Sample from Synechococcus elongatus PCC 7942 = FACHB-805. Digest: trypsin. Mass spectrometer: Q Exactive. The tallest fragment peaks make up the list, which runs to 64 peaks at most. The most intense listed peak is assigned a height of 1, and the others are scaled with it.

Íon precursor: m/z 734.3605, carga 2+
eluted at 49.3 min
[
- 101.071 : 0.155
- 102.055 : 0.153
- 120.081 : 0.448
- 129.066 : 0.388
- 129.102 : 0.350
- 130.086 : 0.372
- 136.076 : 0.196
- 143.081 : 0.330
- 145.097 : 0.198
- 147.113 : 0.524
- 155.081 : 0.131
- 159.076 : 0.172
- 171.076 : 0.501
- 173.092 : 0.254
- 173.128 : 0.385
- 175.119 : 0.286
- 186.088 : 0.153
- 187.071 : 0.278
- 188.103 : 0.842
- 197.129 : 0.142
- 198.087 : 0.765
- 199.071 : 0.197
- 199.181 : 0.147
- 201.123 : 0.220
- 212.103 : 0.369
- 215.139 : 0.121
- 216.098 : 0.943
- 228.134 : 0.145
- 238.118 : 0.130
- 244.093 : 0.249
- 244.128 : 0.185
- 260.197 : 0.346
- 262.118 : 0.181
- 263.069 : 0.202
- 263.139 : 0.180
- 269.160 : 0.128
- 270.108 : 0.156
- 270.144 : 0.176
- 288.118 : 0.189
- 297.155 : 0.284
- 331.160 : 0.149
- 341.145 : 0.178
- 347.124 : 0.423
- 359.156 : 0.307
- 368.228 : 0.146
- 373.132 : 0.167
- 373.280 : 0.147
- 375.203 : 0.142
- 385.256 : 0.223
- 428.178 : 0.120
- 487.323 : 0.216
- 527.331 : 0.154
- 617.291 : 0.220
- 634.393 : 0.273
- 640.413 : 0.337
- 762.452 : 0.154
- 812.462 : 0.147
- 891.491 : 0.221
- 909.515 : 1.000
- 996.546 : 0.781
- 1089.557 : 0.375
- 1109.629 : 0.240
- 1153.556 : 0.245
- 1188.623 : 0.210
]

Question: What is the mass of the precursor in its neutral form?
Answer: 1466.706 Da, i.e. (m/z − 1.00728) × 2.

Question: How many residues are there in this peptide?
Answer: A total of 12 residues.

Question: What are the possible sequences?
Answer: NTVDM[Oxidation]EQFNLLK
Confidence: confident, 99%

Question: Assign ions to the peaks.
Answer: 101.071: immonium Q | 102.055: immonium E | 120.081: immonium F | 129.102: y(1)-H2O | 130.086: y(1)-NH3 | 147.113: y(1) | 188.103: a(2) | 198.087: b(2)-H2O | 199.071: b(2)-NH3 | 216.098: b(2) | 260.197: y(2) | 297.155: b(3)-H2O | 373.280: y(3) | 375.203: FNL internal | 487.323: y(4) | 634.393: y(5) | 762.452: y(6) | 891.491: y(7) | 1089.557: y(9)-CH4SO | 1153.556: y(9) | 1188.623: y(10)-CH4SO

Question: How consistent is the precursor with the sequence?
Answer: The theoretical m/z is 734.3610, which gives an error of -0.7 ppm.